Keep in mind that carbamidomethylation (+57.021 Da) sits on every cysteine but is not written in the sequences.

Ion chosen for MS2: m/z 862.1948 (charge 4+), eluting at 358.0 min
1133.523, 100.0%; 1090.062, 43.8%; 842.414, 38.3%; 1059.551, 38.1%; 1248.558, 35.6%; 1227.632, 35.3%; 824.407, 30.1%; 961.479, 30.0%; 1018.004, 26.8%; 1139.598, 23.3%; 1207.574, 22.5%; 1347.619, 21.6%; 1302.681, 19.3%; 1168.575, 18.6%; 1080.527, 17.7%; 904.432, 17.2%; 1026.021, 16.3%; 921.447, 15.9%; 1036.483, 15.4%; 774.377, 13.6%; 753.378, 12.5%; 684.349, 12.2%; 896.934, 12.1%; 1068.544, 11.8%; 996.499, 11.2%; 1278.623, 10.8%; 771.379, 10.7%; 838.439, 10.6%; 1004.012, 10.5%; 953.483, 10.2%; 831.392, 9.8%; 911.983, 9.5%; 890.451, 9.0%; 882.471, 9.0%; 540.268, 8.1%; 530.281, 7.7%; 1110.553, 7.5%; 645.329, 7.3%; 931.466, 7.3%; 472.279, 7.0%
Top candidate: LQSHFASAPGTAVQEVFLLLAPAPTFNQPVEK, carrying a calcium ion in place of two protons (+37.947 Da) at an undetermined site, probability 40%
Observed mass: 3444.750 Da
Fragment matches:
472.279: y4
1059.551: y9
530.281: y9^2
1227.632: y11
1026.021: y18^2
1090.062: y19^2
1139.598: y20^2
1302.681: y24^2
684.349: b6
771.379: b7
842.414: b8
996.499: b10
1168.575: b12
831.392: b16^2
961.479: b18^2
1018.004: b19^2
753.378: b7-H2O
824.407: b8-H2O
921.447: b9-H2O
1080.527: b11-NH3
540.268: b11-H2O^2

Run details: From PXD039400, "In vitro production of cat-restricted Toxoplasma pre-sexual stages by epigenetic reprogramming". Species in the dataset: Homo sapiens and Toxoplasma gondii RH. Experimental condition: strain: RH AP2XII-1 mAID / AP2XI-2 mAID; material: infected human foreskin fibroblast cells; genotype: AP2XII-1 and AP2XI-2 conditional double knockdown (auxin-inducible degron); treatment: indole-3-acetic acid (AP2 depletion); time: 48 h; medium: DMEM with 10% fetal bovine serum. Enzymatic digestion was performed using trypsin. Instrument = Q Exactive HF.